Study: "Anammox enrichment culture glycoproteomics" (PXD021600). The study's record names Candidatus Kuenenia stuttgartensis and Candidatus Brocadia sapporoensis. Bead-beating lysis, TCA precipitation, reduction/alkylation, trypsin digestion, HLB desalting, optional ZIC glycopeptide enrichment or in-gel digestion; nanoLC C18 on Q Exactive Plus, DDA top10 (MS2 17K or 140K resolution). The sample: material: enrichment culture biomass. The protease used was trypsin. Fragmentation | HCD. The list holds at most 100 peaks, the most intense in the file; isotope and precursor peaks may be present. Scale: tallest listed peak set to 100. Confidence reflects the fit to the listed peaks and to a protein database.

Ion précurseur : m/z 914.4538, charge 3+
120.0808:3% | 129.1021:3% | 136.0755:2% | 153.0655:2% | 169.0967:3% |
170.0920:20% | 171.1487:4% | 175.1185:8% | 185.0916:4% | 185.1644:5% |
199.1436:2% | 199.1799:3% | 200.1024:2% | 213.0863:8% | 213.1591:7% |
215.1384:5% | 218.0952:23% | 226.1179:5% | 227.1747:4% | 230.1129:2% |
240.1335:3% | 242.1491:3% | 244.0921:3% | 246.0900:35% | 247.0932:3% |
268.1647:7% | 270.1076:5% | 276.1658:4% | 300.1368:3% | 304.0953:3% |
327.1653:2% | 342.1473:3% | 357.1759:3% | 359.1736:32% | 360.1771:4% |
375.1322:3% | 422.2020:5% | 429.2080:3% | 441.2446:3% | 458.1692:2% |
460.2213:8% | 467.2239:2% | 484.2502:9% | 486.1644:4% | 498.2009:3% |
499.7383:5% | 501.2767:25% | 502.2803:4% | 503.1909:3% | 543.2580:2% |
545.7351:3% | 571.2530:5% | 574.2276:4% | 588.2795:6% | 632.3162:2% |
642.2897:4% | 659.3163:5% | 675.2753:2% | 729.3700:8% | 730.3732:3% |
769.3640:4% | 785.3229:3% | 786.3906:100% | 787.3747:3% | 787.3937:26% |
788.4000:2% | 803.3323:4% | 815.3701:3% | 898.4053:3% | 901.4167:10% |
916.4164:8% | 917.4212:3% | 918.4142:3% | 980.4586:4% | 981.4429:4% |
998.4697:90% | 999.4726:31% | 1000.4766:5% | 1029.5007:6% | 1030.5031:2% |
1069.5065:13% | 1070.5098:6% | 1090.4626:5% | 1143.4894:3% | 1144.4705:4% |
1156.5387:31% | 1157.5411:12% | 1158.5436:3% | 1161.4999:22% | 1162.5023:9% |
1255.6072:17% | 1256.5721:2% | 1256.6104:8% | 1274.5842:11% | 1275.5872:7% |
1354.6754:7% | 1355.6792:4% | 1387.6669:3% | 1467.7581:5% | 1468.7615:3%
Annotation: int. AP 169.0967; int. VV-CO 171.1487; y1 175.1185; int. PD-CO 185.0916; int. LV-CO 185.1644; int. VV 199.1436; int. IL-CO 199.1799; int. AQ 200.1024; int. PD 213.0863; int. LV 213.1591; int. IT 215.1384; a2 218.0952; int. PQ 226.1179; int. IL 227.1747; int. QT 230.1129; int. GAI 242.1491; int. DGA 244.0921; b2 246.0900; b2 iso1 247.0932; int. PDG 270.1076; y2 276.1658; int. MDG 304.0953; int. PQT 327.1653; b3-NH3 342.1473; int. DGAI 357.1759; b3 359.1736; b3 iso1 360.1771; int. QMD 375.1322; b4 460.2213; y4-NH3 484.2502; int. PDGPM 498.2009; y9^2+ 499.7383; y4 501.2767; y4 iso1 502.2803; b6-NH3 571.2530; b6 588.2795; y5 632.3162; b7-NH3 642.2897; b7 659.3163; y6 729.3700; y6 iso1 730.3732; b8-H2O 769.3640; y7 786.3906; b8 787.3747; y7 iso1 787.3937; y7 iso2 788.4000; y8 901.4167; b9 918.4142; y9-H2O 980.4586; y9-NH3 981.4429; y9 998.4697; y9 iso1 999.4726; y9 iso2 1000.4766; y10 1069.5065; y10 iso1 1070.5098; b11 1090.4626; b12-H2O 1143.4894; b12-NH3 1144.4705; y11 1156.5387; y11 iso1 1157.5411; y11 iso2 1158.5436; b12 1161.4999; b12 iso1 1162.5023; y12 1255.6072; b13-H2O 1256.5721; y12 iso1 1256.6104; b13 1274.5842; b13 iso1 1275.5872; y13 1354.6754; y13 iso1 1355.6792; b14 1387.6669; y14 1467.7581; y14 iso1 1468.7615
Ranking:
- NMITGAAQMDGAILVVSAPDGPMPQTR 0.99
Molecular formula: C115H193N33O38S3 | Precursor error: +1.8 ppm | Intensity explained: 87% | Bond coverage: 22 of 26 | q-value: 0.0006